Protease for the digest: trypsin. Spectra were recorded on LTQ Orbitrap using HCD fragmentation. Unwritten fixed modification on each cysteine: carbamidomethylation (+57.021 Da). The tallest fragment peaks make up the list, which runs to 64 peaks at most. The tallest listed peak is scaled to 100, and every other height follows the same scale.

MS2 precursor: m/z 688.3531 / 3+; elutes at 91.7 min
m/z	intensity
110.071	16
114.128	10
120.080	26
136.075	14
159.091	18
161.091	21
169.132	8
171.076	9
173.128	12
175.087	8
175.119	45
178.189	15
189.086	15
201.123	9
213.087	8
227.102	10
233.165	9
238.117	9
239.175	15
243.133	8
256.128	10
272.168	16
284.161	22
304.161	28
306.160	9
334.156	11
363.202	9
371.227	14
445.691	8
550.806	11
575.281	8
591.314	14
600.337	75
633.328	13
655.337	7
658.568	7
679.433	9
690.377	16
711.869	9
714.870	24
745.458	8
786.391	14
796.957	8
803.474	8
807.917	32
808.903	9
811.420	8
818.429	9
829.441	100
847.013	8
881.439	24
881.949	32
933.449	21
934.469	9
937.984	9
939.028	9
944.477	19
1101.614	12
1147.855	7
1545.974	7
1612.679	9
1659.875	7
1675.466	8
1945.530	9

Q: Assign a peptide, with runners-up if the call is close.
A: TSIFWNDVK(+28.03)DPVSIEER
Probability: 0.90
Other candidates: none

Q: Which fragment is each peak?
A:
m/z 120.08: immonium F
m/z 159.09: immonium W
m/z 161.09: a2
m/z 171.08: b2-H2O
m/z 173.13: int SI-CO
m/z 175.12: y1
m/z 189.09: b2
m/z 201.12: int SI
m/z 213.09: int DP
m/z 243.13: int IE
m/z 284.16: b3-H2O
m/z 304.16: y2
m/z 306.16: int FW-CO
m/z 334.16: int FW
m/z 371.23: int DVK(+28.03)
m/z 550.81: y9^2
m/z 600.34: y10^2
m/z 633.33: y5
m/z 714.87: y12^2
m/z 807.92: y13^2
m/z 811.42: y7-H2O
m/z 829.44: y7
m/z 881.44: y14^2
m/z 937.98: y15^2
m/z 944.48: y8